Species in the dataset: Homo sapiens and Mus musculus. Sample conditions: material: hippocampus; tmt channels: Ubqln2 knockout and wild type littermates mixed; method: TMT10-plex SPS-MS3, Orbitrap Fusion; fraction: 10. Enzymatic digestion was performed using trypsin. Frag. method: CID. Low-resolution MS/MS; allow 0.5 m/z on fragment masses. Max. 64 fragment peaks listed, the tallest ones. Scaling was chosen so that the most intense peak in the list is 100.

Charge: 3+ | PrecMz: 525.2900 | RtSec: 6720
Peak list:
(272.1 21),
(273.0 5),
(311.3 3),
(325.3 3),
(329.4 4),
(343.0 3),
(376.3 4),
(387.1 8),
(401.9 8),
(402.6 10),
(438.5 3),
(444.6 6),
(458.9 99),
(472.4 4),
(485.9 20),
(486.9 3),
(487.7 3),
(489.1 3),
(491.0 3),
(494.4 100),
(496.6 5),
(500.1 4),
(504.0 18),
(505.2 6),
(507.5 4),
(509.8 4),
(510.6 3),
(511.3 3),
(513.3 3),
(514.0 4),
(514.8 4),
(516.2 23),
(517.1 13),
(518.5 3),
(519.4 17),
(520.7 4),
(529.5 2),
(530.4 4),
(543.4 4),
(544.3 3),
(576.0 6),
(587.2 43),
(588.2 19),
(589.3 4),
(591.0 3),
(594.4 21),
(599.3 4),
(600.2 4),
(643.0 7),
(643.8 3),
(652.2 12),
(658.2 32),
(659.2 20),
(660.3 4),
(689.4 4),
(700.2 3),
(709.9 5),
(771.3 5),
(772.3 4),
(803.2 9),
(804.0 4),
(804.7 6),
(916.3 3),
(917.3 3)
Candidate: [TMT6plex]-FAQLNLAAEDPR
Estimated probability: 0.99
Modifications: a TMT 6/10/11-plex tag on the N-terminus | Molecular formula: C67[13C]4H113N18[15N]O21 | Mass error: +1.2 ppm | Bond coverage: 8 of 11 | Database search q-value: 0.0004 | Taxon: Mus musculus | Order not shown by the fragments: A2-L4, P11-R12
Assignments: 272.1 [y2]; 387.1 [y3]; 458.9 [b6²⁺]; 494.4 [b7²⁺]; 516.2 [y4]; 519.4 [precursor-H2O³⁺]; 587.2 [y5]; 588.2 [y5+i]; 594.4 [b9²⁺]; 599.3 [y11²⁺]; 652.2 [b10²⁺]; 658.2 [y6]; 689.4 [b4]; 771.3 [y7]; 803.2 [b5]; 916.3 [b6]